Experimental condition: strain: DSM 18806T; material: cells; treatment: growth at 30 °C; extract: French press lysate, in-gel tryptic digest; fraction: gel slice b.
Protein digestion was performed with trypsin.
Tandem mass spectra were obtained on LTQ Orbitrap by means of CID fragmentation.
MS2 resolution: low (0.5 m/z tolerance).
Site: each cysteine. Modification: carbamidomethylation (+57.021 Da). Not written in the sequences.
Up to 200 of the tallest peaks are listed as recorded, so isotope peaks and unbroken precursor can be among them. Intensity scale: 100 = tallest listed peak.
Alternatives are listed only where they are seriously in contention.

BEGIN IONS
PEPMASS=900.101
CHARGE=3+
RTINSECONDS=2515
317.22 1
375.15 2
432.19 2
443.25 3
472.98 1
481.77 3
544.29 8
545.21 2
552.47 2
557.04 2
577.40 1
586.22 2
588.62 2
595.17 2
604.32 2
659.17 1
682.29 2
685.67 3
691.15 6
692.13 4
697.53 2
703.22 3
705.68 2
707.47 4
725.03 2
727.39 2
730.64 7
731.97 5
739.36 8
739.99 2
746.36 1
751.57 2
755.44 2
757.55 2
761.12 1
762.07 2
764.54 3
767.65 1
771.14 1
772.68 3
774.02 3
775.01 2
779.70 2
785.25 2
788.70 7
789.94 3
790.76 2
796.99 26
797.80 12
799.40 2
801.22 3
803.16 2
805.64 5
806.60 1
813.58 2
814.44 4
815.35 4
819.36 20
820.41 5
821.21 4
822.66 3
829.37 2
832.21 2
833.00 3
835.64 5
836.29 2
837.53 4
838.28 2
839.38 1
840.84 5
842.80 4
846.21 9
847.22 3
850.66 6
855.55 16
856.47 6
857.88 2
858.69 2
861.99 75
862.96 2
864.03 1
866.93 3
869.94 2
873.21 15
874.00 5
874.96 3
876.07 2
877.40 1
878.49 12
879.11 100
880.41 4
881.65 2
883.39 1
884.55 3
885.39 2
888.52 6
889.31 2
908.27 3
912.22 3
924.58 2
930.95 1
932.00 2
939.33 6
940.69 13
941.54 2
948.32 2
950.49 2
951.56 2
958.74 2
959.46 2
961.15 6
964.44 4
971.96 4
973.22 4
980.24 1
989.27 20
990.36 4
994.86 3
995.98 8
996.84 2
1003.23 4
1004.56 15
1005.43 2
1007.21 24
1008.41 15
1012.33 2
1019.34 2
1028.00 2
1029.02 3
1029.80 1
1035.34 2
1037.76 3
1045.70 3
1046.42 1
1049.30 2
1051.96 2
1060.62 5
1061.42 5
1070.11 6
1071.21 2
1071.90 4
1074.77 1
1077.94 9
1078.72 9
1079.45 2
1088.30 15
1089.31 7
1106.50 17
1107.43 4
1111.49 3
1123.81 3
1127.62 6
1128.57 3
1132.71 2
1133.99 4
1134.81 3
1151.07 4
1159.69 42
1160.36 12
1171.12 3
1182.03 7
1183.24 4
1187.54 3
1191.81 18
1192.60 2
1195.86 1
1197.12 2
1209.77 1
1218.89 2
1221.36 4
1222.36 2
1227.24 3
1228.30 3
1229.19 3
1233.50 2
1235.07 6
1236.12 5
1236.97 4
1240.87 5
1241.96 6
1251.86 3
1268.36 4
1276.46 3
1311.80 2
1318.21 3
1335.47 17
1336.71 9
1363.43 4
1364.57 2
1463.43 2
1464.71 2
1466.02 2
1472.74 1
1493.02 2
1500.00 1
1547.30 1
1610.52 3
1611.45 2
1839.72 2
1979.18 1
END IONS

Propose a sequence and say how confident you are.
DGAHYFQGIVM(+15.99)KNDVGEELFDVAK
Confidence in the match: 0.99

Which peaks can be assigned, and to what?
y9 (1007.21); y10 (1106.50); y11 (1221.36); y12 (1335.47); y14 (1610.52); y15²⁺ (855.55); y17²⁺ (940.69); y18²⁺ (1004.56); y19²⁺ (1077.94); y20²⁺ (1159.69); y23³⁺ (861.99); b6 (691.15); b9 (989.27); b10 (1088.30); b12 (1363.43); b15²⁺ (846.21); b21²⁺ (1191.81); b7-H2O (801.22); b14²⁺ or y14-H2O²⁺ (796.99); b7 or y21³⁺ (819.36); y9 M+1 (1008.41); b10 M+1 (1089.31); y10 M+1 (1107.43); y11 M+1 (1222.36); b12 M+1 (1364.57); y14 M+1 (1611.45)